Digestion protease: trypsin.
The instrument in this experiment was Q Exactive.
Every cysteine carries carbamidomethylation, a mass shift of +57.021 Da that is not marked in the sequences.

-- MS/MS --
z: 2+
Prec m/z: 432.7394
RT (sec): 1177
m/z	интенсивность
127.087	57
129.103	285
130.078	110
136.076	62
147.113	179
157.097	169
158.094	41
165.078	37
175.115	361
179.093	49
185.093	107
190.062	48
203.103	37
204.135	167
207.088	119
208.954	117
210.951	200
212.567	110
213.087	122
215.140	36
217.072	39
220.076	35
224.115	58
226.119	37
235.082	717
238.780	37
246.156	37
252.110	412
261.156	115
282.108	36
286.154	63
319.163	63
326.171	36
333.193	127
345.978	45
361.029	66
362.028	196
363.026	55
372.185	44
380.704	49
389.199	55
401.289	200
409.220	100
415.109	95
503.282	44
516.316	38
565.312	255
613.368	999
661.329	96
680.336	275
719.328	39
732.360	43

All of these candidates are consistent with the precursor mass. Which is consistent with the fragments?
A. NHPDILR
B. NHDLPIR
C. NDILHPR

(A)
Totals of matched b and y ions: 4 for A, 2 for B and 0 for C.

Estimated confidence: 85%
Identified fragments:
401.29  y3
516.32  y4
613.37  y5
252.11  b2
158.09  y1-NH3
235.08  b2-NH3
224.12  a2
326.17  int PDI